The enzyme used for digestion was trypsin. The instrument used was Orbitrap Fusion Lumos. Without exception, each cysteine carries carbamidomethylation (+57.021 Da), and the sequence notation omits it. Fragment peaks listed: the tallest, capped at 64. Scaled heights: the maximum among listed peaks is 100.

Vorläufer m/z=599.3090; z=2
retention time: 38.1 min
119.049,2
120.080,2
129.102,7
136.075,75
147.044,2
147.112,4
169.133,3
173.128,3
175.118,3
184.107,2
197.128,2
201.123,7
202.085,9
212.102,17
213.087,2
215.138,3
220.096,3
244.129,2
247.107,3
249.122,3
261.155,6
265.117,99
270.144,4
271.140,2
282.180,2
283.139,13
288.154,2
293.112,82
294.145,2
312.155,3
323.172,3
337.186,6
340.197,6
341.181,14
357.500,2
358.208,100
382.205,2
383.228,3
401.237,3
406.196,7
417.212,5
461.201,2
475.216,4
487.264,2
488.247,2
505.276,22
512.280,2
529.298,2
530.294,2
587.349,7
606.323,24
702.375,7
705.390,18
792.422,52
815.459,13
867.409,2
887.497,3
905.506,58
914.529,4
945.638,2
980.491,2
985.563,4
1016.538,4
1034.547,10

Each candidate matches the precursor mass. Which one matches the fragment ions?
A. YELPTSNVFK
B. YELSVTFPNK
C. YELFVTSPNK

The answer is B. Matching the b and y ions to the spectrum gives 6 for A, 11 for B and 8 for C.

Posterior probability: 0.99
What each peak is: 120.080 (F immonium) | 129.102 (y1-18) | 136.075 (Y immonium) | 147.112 (y1) | 173.128 (int LS-28) | 184.107 (int PN-28) | 201.123 (int LS) | 212.102 (int PN) | 244.129 (y2-17) | 249.122 (int TF) | 261.155 (y2) | 265.117 (a2) | 270.144 (int SVT-18) | 288.154 (int SVT) | 293.112 (b2) | 340.197 (y3-18) | 341.181 (y3-17) | 358.208 (y3) | 401.237 (int LSVT) | 406.196 (b3) | 475.216 (b4-18) | 487.264 (y4-18) | 488.247 (y4-17) | 505.276 (y4) | 606.323 (y5) | 705.390 (y6) | 792.422 (y7) | 887.497 (y8-18) | 905.506 (y8) | 1016.538 (y9-18) | 1034.547 (y9)